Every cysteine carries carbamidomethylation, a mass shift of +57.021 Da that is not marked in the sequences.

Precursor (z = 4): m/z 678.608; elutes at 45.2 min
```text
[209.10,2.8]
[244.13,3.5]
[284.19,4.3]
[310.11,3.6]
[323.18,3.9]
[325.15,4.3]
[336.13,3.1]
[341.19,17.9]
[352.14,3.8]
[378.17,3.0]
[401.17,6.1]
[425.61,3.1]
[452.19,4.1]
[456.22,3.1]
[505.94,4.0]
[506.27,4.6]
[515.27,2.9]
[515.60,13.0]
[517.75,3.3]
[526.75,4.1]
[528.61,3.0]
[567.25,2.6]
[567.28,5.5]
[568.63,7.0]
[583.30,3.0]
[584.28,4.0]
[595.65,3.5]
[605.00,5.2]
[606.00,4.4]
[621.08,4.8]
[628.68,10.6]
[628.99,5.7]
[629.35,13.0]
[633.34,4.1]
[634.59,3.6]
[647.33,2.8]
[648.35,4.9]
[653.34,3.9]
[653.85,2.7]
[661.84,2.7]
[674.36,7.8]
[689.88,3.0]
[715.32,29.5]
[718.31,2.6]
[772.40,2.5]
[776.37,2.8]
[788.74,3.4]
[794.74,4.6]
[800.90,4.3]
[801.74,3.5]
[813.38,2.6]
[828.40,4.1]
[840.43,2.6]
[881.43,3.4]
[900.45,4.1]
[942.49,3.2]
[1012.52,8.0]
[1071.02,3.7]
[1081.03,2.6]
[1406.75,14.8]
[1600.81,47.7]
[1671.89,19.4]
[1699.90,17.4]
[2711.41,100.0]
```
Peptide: SRPDLDRPDLQIHGVLAIMQDHGK - 0.99
Modified residues: none | Elemental formula: C116H191N37O36S | Cleavages seen: 14 of 23 | Order taken from the database: S1-P3, L5-R7, P8-D9, Q20-K24
Peak annotations: 1600.81 -> b14, 715.32 -> y6, 1671.89 -> a15, 341.19 -> b3, 1699.90 -> b15, 1406.75 -> b12, 628.68 -> b17³⁺, 1012.52 -> y9, 674.36 -> parent-NH3⁴⁺, 605.00 -> b16³⁺, 800.90 -> b14²⁺, 284.19 -> internal VLA, 526.75 -> b9²⁺, 828.40 -> y7, 584.28 -> y5, 323.18 -> b3-H2O, 653.34 -> y12²⁺, 310.11 -> internal DHG, 881.43 -> y8-H2O, 517.75 -> b9-H2O²⁺, 942.49 -> b17²⁺, 456.22 -> b4, 583.30 -> b10²⁺, 515.27 -> b13³⁺, 647.33 -> b11²⁺, 567.25 -> y5-NH3, 840.43 -> b7, 772.40 -> b13²⁺

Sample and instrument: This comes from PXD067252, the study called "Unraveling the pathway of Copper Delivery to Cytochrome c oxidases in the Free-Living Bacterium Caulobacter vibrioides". The sample derives from Caulobacter vibrioides NA1000. enzyme=trypsin. For these measurements the instrument was timsTOF Pro.